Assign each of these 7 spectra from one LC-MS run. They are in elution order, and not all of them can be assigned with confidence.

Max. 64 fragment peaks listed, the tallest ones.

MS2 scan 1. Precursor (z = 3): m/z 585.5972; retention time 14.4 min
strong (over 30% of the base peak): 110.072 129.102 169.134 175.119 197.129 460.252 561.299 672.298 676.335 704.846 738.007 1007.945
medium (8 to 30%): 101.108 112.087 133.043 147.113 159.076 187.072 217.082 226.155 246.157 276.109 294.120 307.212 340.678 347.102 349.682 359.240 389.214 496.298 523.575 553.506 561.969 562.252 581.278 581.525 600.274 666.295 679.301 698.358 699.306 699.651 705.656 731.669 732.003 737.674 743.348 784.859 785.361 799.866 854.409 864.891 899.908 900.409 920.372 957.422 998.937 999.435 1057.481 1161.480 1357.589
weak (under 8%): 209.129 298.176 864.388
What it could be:
* DAC(+57.02)GPLEK(+57.02)QHEEER	35%
* something unlisted	65%
Identified fragments: 175.119 (y1), 704.846 (y11++), 110.072 (imm(H)), 676.335 (y10++), 133.043 (imm(C(cam))), 159.076 (a2), 699.306 (y5), 187.072 (b2), 785.361 (y12++ isotope), 523.575 (y12+++), 784.859 (y12++), 112.087 (imm(R-NH3)), 347.102 (b3), 562.252 (y4)

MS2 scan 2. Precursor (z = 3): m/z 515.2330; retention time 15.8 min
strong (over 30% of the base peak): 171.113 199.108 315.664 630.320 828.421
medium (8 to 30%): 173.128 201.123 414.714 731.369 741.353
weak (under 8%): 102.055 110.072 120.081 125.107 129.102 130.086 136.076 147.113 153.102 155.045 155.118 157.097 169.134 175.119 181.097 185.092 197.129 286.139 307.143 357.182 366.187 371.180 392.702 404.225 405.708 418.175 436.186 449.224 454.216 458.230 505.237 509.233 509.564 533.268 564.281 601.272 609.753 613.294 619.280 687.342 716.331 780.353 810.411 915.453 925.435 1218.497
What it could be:
* GN(-17.03)GNKFYSEKEC(+57.02)K	25%
* GNGN(-17.03)KFYSEKEC(+57.02)K	15%
* something unlisted	60%
Identified fragments, assuming the first: 129.102 (y1-H2O), 136.076 (imm(Y)), 155.045 (b2), 601.272 (b6), 147.113 (y1), 120.081 (imm(F)), 509.564 (p-H2O+++ isotope), 307.143 (y2), 509.233 (p-H2O+++), 102.055 (imm(E)), 619.280 (b11++), 564.281 (y4), 130.086 (y1-NH3), 418.175 (y3-H2O), 780.353 (y6), 436.186 (y3)

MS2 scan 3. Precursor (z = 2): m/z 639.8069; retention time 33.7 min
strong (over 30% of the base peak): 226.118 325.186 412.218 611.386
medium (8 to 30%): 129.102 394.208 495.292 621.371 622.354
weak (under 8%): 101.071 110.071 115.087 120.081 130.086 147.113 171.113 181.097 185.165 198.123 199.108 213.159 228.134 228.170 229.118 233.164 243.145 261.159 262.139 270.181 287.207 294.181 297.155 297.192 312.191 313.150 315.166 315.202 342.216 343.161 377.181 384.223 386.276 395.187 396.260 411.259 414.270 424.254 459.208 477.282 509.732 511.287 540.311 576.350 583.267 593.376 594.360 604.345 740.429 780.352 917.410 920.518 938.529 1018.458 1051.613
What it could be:
* LFTHDQFQDK	85%
* something unlisted	15%
Molecular formula: C58H83N15O18
Precursor error: -3.8 ppm
Cleavages seen: 6 of 9
Identified fragments: 129.102 (y1-H2O), 233.164 (a2), 120.081 (imm(F)), 459.208 (y7++), 780.352 (y6), 509.732 (y8++), 1018.458 (y8), 101.071 (imm(Q)), 917.410 (y7), 110.071 (imm(H)), 147.113 (y1), 262.139 (y2), 130.086 (y1-NH3), 261.159 (b2), 583.267 (y9++)

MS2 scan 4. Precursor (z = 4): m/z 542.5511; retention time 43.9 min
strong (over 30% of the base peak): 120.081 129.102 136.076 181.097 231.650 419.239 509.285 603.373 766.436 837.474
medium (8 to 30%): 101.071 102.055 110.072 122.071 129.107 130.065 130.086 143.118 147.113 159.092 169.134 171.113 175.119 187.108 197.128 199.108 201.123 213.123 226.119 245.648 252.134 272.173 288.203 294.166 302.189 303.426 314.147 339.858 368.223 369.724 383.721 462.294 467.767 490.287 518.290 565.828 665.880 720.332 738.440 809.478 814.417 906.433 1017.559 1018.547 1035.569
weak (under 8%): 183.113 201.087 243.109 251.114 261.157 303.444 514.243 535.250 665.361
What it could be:
* RHPVLYAPTILSVAN(-17.03)QYNK	20%
* RHPVLYAPTILSVANQ(-17.03)YNK	10%
* RHPVLYAPTILSVANQYN(-17.03)K	5%
* something unlisted	65%
Identified fragments, assuming the first: 129.102 (y1-H2O), 136.076 (imm(Y)), 837.474 (b7), 419.239 (b7++), 603.373 (b5), 509.285 (b9-H2O++), 766.436 (b6), 181.097 (int(PT-H2O)), 383.721 (b6++), 171.113 (int(VA)), 490.287 (b4), 110.072 (imm(H)), 1017.559 (b9-H2O), 294.166 (b2), 245.648 (b4++), 302.189 (b5++), 518.290 (b9++), 1018.547 (b9-NH3), 906.433 (y8), 1035.569 (b9), 720.332 (y6), 199.108 (int(PT)), 809.478 (a7), 101.071 (imm(Q)), 565.828 (b10-H2O++), 147.113 (y1), 201.123 (int(LS)), 130.086 (y1-NH3), 143.118 (int(VA-CO)), 169.134 (int(PV-CO)), 197.128 (int(PV)), 665.880 (b12-H2O++), 462.294 (a4), 738.440 (a6), 187.108 (b3-H2O++), 467.767 (b8++), 261.157 (y2), 183.113 (int(LS-H2O)), 535.250 (y4-NH3)

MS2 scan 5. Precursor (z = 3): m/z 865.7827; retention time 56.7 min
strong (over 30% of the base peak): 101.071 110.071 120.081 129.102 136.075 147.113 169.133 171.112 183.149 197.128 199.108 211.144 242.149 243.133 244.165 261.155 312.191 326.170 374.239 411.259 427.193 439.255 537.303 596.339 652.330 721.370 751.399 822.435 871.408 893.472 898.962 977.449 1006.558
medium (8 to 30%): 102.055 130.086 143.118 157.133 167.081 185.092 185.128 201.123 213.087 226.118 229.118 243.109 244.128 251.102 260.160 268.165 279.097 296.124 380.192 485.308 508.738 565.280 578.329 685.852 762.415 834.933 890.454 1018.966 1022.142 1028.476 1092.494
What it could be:
* EIHHSFQHLLQALNQPSNQLQL	90%
Molecular formula: C115H179N35O34
Precursor error: -3.5 ppm
Cleavages seen: 9 of 21
Identified fragments: 242.149 (y2-H2O), 101.071 (imm(Q)), 721.370 (b12++), 898.962 (b15++), 243.133 (b2), 110.071 (imm(H)), 120.081 (imm(F)), 834.933 (b14++), 685.852 (b11++), 102.055 (a1), 260.160 (y2), 565.280 (b9++), 890.454 (b15-NH3++), 508.738 (b8++), 380.192 (b3)

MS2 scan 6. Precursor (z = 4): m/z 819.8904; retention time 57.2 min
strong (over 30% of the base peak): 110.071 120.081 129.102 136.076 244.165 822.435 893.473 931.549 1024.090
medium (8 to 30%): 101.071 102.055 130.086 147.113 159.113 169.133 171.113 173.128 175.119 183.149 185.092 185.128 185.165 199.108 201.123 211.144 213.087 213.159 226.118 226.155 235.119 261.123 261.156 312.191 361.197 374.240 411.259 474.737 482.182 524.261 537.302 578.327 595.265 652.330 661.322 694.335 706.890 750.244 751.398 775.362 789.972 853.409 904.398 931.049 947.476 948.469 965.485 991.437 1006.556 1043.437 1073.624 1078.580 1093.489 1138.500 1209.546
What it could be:
* C(+57.02)SPHLVLSALLSDNHSATYAFSENHYWR with an M+1 precursor	55%
* C(+57.02)SPHLVLSALLSDN(+0.98)HSATYAFSENHYWR	30%
* something unlisted	15%
Identified fragments, assuming the first: 136.076 (imm(Y)), 120.081 (imm(F)), 110.071 (imm(H)), 175.119 (y1), 991.437 (y7), 102.055 (imm(E)), 524.261 (y3), 1138.500 (y8), 775.362 (y5), 1078.580 (b10), 595.265 (b5), 361.197 (y2), 694.335 (b6), 1209.546 (y9), 661.322 (y4), 904.398 (y6), 947.476 (b9-H2O), 482.182 (b4), 965.485 (b9)

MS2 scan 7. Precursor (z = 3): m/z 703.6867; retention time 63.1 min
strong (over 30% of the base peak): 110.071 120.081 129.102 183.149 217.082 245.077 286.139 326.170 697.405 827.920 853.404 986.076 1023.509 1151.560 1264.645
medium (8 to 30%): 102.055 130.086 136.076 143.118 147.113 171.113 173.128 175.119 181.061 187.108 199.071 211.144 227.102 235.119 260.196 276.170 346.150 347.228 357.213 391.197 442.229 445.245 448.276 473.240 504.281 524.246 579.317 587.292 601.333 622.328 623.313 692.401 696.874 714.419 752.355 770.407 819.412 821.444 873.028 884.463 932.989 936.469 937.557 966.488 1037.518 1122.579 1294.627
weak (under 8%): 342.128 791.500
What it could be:
* DEPIDFKINTDEIMTSLK	99%
Molecular formula: C92H149N21O33S
Precursor error: +1.7 ppm
Cleavages seen: 16 of 17
Identified fragments: 129.102 (y1-H2O), 217.082 (a2), 1151.560 (y10), 1264.645 (y11), 120.081 (imm(F)), 326.170 (int(PID)), 245.077 (b2), 827.920 (y14++), 579.317 (y5), 147.113 (y1), 622.328 (y16+++), 770.407 (y13++), 696.874 (y12++), 936.469 (y8), 448.276 (y4), 932.989 (y16++), 1037.518 (y9), 884.463 (y15++), 692.401 (y6), 821.444 (y7), 504.281 (int(IDFK)), 601.333 (int(PIDFK)), 130.086 (y1-NH3), 347.228 (y3), 102.055 (imm(E)), 473.240 (int(PIDF)), 260.196 (y2), 587.292 (b10++), 819.412 (y14-NH3++), 391.197 (int(DFK)), 714.419 (int(PIDFKI)), 342.128 (b3)

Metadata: The protein sample was treated with trypsin for digestion. Instrument used: Q Exactive HF-X.